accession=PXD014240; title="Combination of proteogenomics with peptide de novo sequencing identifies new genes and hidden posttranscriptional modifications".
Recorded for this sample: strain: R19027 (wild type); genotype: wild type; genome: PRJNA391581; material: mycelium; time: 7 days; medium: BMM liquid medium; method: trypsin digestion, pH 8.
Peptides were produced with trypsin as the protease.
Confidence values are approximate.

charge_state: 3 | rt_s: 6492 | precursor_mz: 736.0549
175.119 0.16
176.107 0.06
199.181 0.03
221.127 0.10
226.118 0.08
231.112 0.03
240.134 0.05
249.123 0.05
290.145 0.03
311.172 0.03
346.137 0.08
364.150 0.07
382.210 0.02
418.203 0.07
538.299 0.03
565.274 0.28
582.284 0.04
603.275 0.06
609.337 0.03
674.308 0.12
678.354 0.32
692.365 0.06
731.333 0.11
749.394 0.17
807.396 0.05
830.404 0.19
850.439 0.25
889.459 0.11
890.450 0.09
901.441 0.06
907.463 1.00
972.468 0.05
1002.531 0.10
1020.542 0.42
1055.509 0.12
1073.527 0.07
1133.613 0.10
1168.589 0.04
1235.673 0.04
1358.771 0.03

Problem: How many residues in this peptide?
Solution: Number of residues: 22.

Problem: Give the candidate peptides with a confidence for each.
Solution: FTDPAAAGVAATLIGTALFQDR
Conf.: 0.99
Next best: none

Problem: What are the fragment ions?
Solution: 907.463 (y8), 1020.542 (y9), 678.354 (y5), 565.274 (y4), 850.439 (y7), 830.404 (b9), 749.394 (y6), 175.119 (y1), 1055.509 (b12-H2O), 674.308 (b7), 731.333 (b8), 889.459 (y8-H2O), 221.127 (a2), 1002.531 (y9-H2O), 346.137 (b3-H2O), 418.203 (y3), 364.150 (b3), 1073.527 (b12), 603.275 (b6), 901.441 (b10), 972.468 (b11), 249.123 (b2), 240.134 (int. PAA), 1168.589 (b13-H2O), 290.145 (y2), 231.112 (b2-H2O), 311.172 (int. PAAA)

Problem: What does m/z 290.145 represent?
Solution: The peak at m/z 290.145 belongs to y2, i.e. the last 2 residues (DR), charge 1+.